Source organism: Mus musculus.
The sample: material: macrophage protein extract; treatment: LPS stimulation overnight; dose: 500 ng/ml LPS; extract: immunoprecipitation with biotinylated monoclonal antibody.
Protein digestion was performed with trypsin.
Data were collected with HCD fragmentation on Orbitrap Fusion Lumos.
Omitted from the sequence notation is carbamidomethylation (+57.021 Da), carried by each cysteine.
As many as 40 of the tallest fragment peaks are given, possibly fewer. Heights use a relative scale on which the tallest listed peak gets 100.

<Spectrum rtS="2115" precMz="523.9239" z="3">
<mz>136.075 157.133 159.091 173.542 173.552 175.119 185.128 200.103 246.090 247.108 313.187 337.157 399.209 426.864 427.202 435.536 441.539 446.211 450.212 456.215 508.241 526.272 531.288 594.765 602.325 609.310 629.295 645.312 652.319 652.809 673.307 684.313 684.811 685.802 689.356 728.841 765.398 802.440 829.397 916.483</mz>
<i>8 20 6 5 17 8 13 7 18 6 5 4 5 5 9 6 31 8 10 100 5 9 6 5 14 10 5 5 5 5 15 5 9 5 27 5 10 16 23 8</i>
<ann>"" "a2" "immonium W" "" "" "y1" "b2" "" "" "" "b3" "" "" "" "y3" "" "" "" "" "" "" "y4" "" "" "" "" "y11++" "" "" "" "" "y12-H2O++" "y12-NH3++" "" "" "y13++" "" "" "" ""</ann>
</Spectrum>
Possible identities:
1. LAQSNGWGVMVS[Formyl]HR - 0.35